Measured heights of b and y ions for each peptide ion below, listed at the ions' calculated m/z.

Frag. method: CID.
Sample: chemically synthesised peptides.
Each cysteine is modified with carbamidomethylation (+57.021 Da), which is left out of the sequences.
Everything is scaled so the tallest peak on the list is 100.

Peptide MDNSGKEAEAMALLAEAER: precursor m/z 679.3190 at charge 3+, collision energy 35
247.075 / 1 <b2>
288.143 / 3 <y5^2+>
304.162 / 15 <y2>
344.685 / 2 <y6^2+>
375.199 / 26 <y3>
381.658 / 6 <b7^2+>
401.227 / 6 <y7^2+>
417.177 / 3 <b8^2+>
436.745 / 2 <y8^2+>
448.150 / 4 <b4>
481.698 / 1 <b9^2+>
502.266 / 8 <y9^2+>
504.241 / 66 <y4>
505.171 / 14 <b5>
517.216 / 5 <b10^2+>
537.784 / 3 <y10^2+>
575.278 / 100 <y5>
582.737 / 6 <b11^2+>
602.306 / 6 <y11^2+>
618.255 / 34 <b12^2+>
633.266 / 9 <b6>
637.824 / 8 <y12^2+>
688.362 / 36 <y6>
702.345 / 12 <y13^2+>
731.339 / 54 <b14^2+>
762.309 / 12 <b7>
766.393 / 3 <y14^2+>
766.858 / 66 <b15^2+>
794.904 / 5 <y15^2+>
801.446 / 21 <y7>
831.379 / 38 <b16^2+>
833.346 / 16 <b8>
838.420 / 7 <y16^2+>
866.898 / 35 <b17^2+>
872.484 / 13 <y8>
895.441 / 12 <y17^2+>
931.419 / 21 <b18^2+>
952.955 / 5 <y18^2+>
962.388 / 11 <b9>
1003.524 / 4 <y9>
1033.426 / 7 <b10>
1074.561 / 3 <y10>
1164.466 / 4 <b11>
1235.503 / 2 <b12>

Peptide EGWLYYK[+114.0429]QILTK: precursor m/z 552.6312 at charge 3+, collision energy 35
187.071 / 3 <b2>
237.668 / 1 <y4^2+>
248.160 / 15 <y2>
301.697 / 2 <y5^2+>
361.245 / 16 <y3>
422.766 / 45 <y6^2+>
474.329 / 14 <y4>
504.298 / 100 <y7^2+>
527.753 / 2 <b7^2+>
585.830 / 98 <y8^2+>
602.387 / 33 <y5>
642.372 / 20 <y9^2+>
648.325 / 1 <b9^2+>
735.411 / 10 <y10^2+>
763.922 / 2 <y11^2+>
812.361 / 3 <b6>

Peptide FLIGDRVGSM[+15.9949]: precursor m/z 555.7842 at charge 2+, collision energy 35
166.053 / 2 <y1>
253.085 / 4 <y2>
261.160 / 49 <b2>
310.107 / 7 <y3>
374.244 / 11 <b3>
409.175 / 7 <y4>
425.708 / 69 <y8^2+>
431.265 / 5 <b4>
473.261 / 5 <b9^2+>
482.250 / 26 <y9^2+>
546.292 / 20 <b5>
565.276 / 5 <y5>
680.303 / 14 <y6>
702.393 / 10 <b6>
737.325 / 92 <y7>
801.462 / 21 <b7>
850.409 / 100 <y8>
858.483 / 8 <b8>
945.515 / 7 <b9>
963.493 / 2 <y9>

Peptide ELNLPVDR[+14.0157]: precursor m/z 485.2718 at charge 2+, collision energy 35
189.135 / 2 <y1>
243.134 / 3 <b2>
304.162 / 2 <y2>
357.177 / 4 <b3>
364.208 / 2 <y6^2+>
403.230 / 1 <y3>
420.751 / 6 <y7^2+>
470.261 / 12 <b4>
500.283 / 100 <y4>
613.367 / 5 <y5>
727.410 / 10 <y6>

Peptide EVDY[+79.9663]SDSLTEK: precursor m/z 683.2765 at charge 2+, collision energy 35
229.118 / 1 <b2>
276.155 / 3 <y2>
377.203 / 20 <y3>
490.287 / 6 <y4>
569.221 / 100 <y9^2+>
577.319 / 9 <y5>
587.175 / 2 <b4>
618.755 / 1 <y10^2+>
674.207 / 27 <b5>
692.346 / 11 <y6>
779.378 / 30 <y7>
789.234 / 1 <b6>
989.350 / 2 <b8>
1022.408 / 8 <y8>
1137.435 / 12 <y9>

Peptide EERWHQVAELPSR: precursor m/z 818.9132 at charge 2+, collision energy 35
359.204 / 7 <y3>
415.194 / 6 <b3>
472.288 / 45 <y4>
483.233 / 1 <b7^2+>
518.780 / 4 <y9^2+>
583.273 / 6 <b9^2+>
601.330 / 8 <y5>
611.820 / 1 <y10^2+>
639.815 / 3 <b10^2+>
672.367 / 13 <y6>
689.871 / 38 <y11^2+>
738.332 / 4 <b5>
754.392 / 100 <y12^2+>
771.436 / 10 <y7>
866.390 / 3 <b6>
899.495 / 7 <y8>
965.459 / 4 <b7>
1036.553 / 20 <y9>
1165.538 / 35 <b9>
1222.633 / 14 <y10>
1278.623 / 13 <b10>
1462.707 / 3 <b12>

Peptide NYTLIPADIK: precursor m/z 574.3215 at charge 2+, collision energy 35
260.197 / 5 <y2>
278.114 / 33 <b2>
379.161 / 12 <b3>
492.245 / 14 <b4>
517.300 / 4 <y9^2+>
543.314 / 65 <y5>
605.329 / 30 <b5>
656.398 / 47 <y6>
769.482 / 44 <y7>
870.529 / 100 <y8>
888.446 / 4 <b8>

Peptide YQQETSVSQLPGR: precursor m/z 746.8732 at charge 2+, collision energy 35
232.140 / 2 <y2>
292.129 / 14 <b2>
329.193 / 100 <y3>
420.188 / 6 <b3>
422.238 / 6 <y8^2+>
442.277 / 48 <y4>
472.762 / 3 <y9^2+>
537.283 / 2 <y10^2+>
549.230 / 14 <b4>
570.336 / 29 <y5>
601.312 / 16 <y11^2+>
650.278 / 14 <b5>
657.368 / 87 <y6>
665.341 / 6 <y12^2+>
737.310 / 89 <b6>
756.436 / 21 <y7>
836.378 / 22 <b7>
843.468 / 34 <y8>
923.411 / 8 <b8>
944.516 / 40 <y9>
1051.469 / 20 <b9>
1073.559 / 24 <y10>
1164.553 / 69 <b10>
1201.617 / 43 <y11>
1261.606 / 5 <b11>
1318.627 / 3 <b12>

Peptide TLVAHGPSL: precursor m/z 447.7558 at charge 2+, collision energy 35
215.139 / 35 <b2>
314.207 / 7 <b3>
340.690 / 10 <y7^2+>
373.208 / 5 <y4>
382.208 / 5 <b8^2+>
397.232 / 2 <y8^2+>
510.267 / 4 <y5>
522.303 / 3 <b5>
581.304 / 24 <y6>
676.378 / 1 <b7>
680.373 / 100 <y7>
763.410 / 6 <b8>

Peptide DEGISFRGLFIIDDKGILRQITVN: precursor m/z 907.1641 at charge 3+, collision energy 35
302.098 / 11 <b3>
333.177 / 4 <y3>
415.182 / 7 <b4>
431.706 / 4 <b8^2+>
446.261 / 4 <y4>
561.783 / 11 <b10^2+>
571.356 / 40 <y10^2+>
574.320 / 4 <y5>
618.325 / 29 <b11^2+>
628.870 / 31 <y11^2+>
649.283 / 4 <b6>
674.867 / 13 <b12^2+>
686.383 / 4 <y12^2+>
730.421 / 33 <y6>
732.380 / 11 <b13^2+>
742.925 / 16 <y13^2+>
799.467 / 16 <y14^2+>
805.384 / 18 <b7>
843.505 / 56 <y7>
853.941 / 76 <b15^2+>
862.405 / 16 <b8>
873.001 / 9 <y15^2+>
882.452 / 42 <b16^2+>
929.543 / 4 <y16^2+>
938.994 / 16 <b17^2+>
956.589 / 16 <y8>
958.054 / 7 <y17^2+>
975.489 / 36 <b9>
995.536 / 13 <b18^2+>
1013.610 / 84 <y9>
1036.105 / 7 <y18^2+>
1073.586 / 58 <b19^2+>
1109.639 / 7 <y19^2+>
1122.558 / 60 <b10>
1137.616 / 31 <b20^2+>
1141.705 / 13 <y10>
1153.155 / 16 <y20^2+>
1194.158 / 76 <b21^2+>
1209.697 / 4 <y21^2+>
1235.642 / 100 <b11>
1238.208 / 36 <y22^2+>
1244.682 / 22 <b22^2+>
1256.732 / 4 <y11>
1294.216 / 38 <b23^2+>
1302.729 / 4 <y23^2+>
1348.726 / 42 <b12>
1371.759 / 9 <y12>
1463.753 / 62 <b13>
1484.843 / 2 <y13>
1578.780 / 40 <b14>
1706.875 / 2 <b15>

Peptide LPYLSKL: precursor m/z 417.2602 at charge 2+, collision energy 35
132.102 / 2 <y1>
211.144 / 10 <b2>
260.197 / 1 <y2>
312.192 / 9 <y5^2+>
347.229 / 8 <y3>
351.713 / 4 <b6^2+>
360.718 / 100 <y6^2+>
374.207 / 5 <b3>
460.313 / 8 <y4>
487.292 / 2 <b4>
574.324 / 2 <b5>
623.376 / 31 <y5>
702.419 / 6 <b6>
720.429 / 21 <y6>

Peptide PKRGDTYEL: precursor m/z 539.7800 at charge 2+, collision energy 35
261.145 / 2 <y2>
382.256 / 2 <b3>
409.711 / 7 <b7^2+>
424.208 / 1 <y3>
474.233 / 100 <b8^2+>
491.254 / 1 <y8^2+>
525.255 / 2 <y4>
554.305 / 7 <b5>
655.352 / 2 <b6>
818.416 / 14 <b7>
853.405 / 2 <y7>
947.458 / 4 <b8>

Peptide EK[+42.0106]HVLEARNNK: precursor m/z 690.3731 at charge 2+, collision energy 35
261.156 / 3 <y2>
300.155 / 8 <b2>
301.672 / 2 <y5^2+>
375.199 / 8 <y3>
437.214 / 36 <b3>
531.300 / 22 <y4>
536.283 / 36 <b4>
540.799 / 100 <y9^2+>
560.299 / 2 <b9^2+>
602.337 / 66 <y5>
617.320 / 72 <b10^2+>
625.852 / 86 <y10^2+>
649.367 / 27 <b5>
731.379 / 48 <y6>
778.409 / 35 <b6>
844.464 / 82 <y7>
849.446 / 13 <b7>
943.532 / 45 <y8>
1005.548 / 11 <b8>
1080.591 / 27 <y9>
1119.591 / 4 <b9>
1233.633 / 5 <b10>